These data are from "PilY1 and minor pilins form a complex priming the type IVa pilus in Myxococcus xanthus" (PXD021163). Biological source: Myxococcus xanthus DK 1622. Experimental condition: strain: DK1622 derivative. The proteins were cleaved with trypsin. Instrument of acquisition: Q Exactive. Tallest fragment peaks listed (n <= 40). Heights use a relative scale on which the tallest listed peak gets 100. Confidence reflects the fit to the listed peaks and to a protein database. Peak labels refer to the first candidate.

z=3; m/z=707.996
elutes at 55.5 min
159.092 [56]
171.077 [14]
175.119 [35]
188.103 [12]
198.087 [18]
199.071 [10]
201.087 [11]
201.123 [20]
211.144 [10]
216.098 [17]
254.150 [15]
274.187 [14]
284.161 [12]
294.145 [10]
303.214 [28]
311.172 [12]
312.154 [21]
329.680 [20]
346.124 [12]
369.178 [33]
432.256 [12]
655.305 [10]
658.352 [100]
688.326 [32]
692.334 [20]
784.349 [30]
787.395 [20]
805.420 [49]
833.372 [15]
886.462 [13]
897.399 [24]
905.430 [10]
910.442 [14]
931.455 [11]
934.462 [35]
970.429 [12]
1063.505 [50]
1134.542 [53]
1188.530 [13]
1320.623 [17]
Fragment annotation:
| m/z | ion |
|---|---|
| 175.119 | y1 +R |
| 303.214 | y2 +K |
| 432.256 | y3 +E |
| 658.352 | y5 +PE |
| 329.680 | y5^2 |
| 805.420 | y6 +F |
| 934.462 | y7 +E |
| 1063.505 | y8 +E |
| 1134.542 | y9 +A |
| 1320.623 | y10 +W |
| 833.372 | y13^2 +TDE |
| 897.399 | y15^2 +GA |
| 216.098 | b2 +QS |
| 198.087 | b2-18 |
| 199.071 | b2-17 |
| 311.172 | b3-18 |
| 312.154 | b3-17 |
| 369.178 | b4-17 |
| 655.305 | b7-18 |
| 784.349 | b8-18 |
| 970.429 | b9-18 |
| 188.103 | a2 |
| 201.087 | internal AE |
| 201.123 | internal SI |
| 346.124 | internal TDE |
| 159.092 | imm. W |
Sequence: QSIGATDEWAEEFPEEKR, probability 99%
Theoretical neutral mass: 2120.9651 Da | From protein: TIGR04551 family protein (MXAN_5931, Q1CZV5) | Protein's organism: Myxococcus xanthus | Neutral mass: 2120.966 Da | Order not fixed by the main ion series: Q1-S2, G4-A5, T6-E8, P14-E15